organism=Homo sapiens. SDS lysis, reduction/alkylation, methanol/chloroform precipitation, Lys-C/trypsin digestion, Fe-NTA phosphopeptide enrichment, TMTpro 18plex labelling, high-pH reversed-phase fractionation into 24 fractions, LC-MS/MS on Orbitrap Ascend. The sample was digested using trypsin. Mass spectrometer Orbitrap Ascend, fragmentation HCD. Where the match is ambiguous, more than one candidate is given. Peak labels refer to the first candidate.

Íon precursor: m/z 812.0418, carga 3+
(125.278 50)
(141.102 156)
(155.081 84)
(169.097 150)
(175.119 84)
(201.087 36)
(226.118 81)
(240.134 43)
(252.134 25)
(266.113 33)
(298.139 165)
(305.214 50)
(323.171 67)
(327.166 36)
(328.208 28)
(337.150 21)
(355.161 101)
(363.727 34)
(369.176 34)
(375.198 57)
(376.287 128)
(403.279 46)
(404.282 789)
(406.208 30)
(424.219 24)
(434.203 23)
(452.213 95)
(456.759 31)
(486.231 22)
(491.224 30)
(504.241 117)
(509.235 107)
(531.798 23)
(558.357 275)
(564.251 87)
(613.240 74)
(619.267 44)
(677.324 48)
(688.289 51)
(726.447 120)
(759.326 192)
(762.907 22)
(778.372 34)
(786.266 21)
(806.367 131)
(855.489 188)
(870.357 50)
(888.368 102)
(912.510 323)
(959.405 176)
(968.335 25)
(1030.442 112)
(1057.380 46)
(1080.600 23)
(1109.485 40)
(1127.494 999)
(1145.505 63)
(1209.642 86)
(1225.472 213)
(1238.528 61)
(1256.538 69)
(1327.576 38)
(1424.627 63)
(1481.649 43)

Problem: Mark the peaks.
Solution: 1127.494 = y11-H3PO4, 404.282 = b1, 912.510 = b7, 558.357 = b3, 1225.472 = y11, 759.326 = y7-H3PO4, 855.489 = b6, 959.405 = y9-H3PO4, 298.139 = int PAE, 141.102 = int PA-CO, 169.097 = int PA, 806.367 = parent-NH3^3, 376.287 = a1, 726.447 = b5, 504.241 = y4, 1030.442 = y10-H3PO4, 509.235 = int PGPAEG, 888.368 = y8-H3PO4, 355.161 = int GPAE, 452.213 = int PGPAE, 564.251 = y11-H3PO4^2, 1209.642 = b10, 175.119 = y1, 155.081 = int PG, 226.118 = int GPA, 613.240 = y11^2, 1256.538 = y12-H3PO4, 323.171 = int PGPA, 1424.627 = y14-H3PO4, 375.198 = y3, 688.289 = y6-H3PO4, 305.214 = cleaved tag, 1057.380 = y9, 619.267 = y5, 1481.649 = y15-H3PO4, 240.134 = int PAA, 1327.576 = y13-H3PO4, 201.087 = int AE, 369.176 = int AEPA, 968.335 = y8-H2O, 252.134 = int PGP, 1080.600 = b9, 486.231 = y4-H2O, 786.266 = y6

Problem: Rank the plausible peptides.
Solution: (+304.21)-VPGPAEGPAEPAAEAS(+79.97)DEAER
Estimated confidence: 0.99